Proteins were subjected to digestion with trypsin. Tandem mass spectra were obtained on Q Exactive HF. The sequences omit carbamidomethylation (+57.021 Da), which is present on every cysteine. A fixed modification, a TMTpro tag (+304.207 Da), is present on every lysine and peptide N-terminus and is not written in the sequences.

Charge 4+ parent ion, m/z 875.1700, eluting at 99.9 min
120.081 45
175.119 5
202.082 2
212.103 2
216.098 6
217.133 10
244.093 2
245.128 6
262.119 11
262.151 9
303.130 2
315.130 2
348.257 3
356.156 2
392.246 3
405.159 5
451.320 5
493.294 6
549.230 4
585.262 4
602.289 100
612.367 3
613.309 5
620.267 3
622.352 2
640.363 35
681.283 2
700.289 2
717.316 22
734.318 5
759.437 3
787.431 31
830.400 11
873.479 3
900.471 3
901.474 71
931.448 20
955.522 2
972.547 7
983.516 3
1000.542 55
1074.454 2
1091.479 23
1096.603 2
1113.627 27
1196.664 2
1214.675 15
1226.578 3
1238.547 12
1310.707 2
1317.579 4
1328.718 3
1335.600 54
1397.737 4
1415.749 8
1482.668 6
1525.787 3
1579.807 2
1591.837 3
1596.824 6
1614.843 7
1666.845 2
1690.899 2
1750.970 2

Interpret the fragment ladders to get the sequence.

The precursor ion at m/z 875.1700 carries charge 4+, so its neutral mass is 3496.651 Da.

y series, read from the C-terminus, starting from water plus a proton (19.018):
y1 175.119: +156.101 = R
y2 262.151: +87.032 = S
y ion 602.289: +340.138 = an unassigned stretch
y ion 717.316: +115.027 = D
y ion 830.400: +113.084 = L/I
y ion 931.448: +101.048 = T
y ion 1091.479: +160.031 = C(+57.02)
y ion 1238.547: +147.068 = F
y ion 1335.600: +97.053 = P
y ion 1482.668: +147.068 = F
Step from the last y ion to MH+: 2014.99 = an unassigned stretch

The b series goes from the N-terminus, and its starting value is a proton (1.007):
b1 392.246: +391.239 = S with the terminal +304.21
b2 493.294: +101.048 = T
b3 640.363: +147.069 = F
b4 787.431: +147.068 = F
b5 901.474: +114.043 = N
b6 1000.542: +99.068 = V
b7 1113.627: +113.085 = L/I
b8 1214.675: +101.048 = T
b9 1328.718: +114.043 = N
b10 1415.749: +87.031 = S
b12 1614.843: +199.094 = a gap (could be A + Q, in either order)

Joining the ladders at b 1614.843 and y 1482.668: 401.15 = an unassigned stretch

Partial sequence: STFFNVLTNS[gap 199.094][gap 401.15]FPFCTLD[gap 340.138]SR. I and L are not distinguished.

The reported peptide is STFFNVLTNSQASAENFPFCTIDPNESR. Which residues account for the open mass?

- QA: calculated 199.096, observed 199.094
- SAEN: calculated 401.155, observed 401.15
- PNE: calculated 340.138, observed 340.138
Total: 3496.653 Da calculated, 3496.651 Da from the precursor.

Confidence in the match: secure
Annotated peaks:
175.119: y1
262.151: y2
602.289: y5
717.316: y6
830.400: y7
931.448: y8
1091.479: y9
1238.547: y10
1335.600: y11
1482.668: y12
392.246: b1
493.294: b2
640.363: b3
787.431: b4
901.474: b5
1000.542: b6
1113.627: b7
1214.675: b8
1328.718: b9
1415.749: b10
1614.843: b12
585.262: y5-NH3
700.289: y6-NH3
1074.454: y9-NH3
1317.579: y11-H2O
622.352: b3-H2O
983.516: b6-NH3
1096.603: b7-NH3
1196.664: b8-H2O
1310.707: b9-H2O
1397.737: b10-H2O
1525.787: b11-H2O
1596.824: b12-H2O
612.367: a3
759.437: a4
873.479: a5
972.547: a6
202.082: int. NS
212.103: int. PN
216.098: int. TN
217.133: int. FP-CO
244.093: int. EN
245.128: int. FP
262.119: int. FN
303.130: int. TNS
315.130: int. AEN
405.159: int. PFC
734.318: int. PFCTID
120.081: F immonium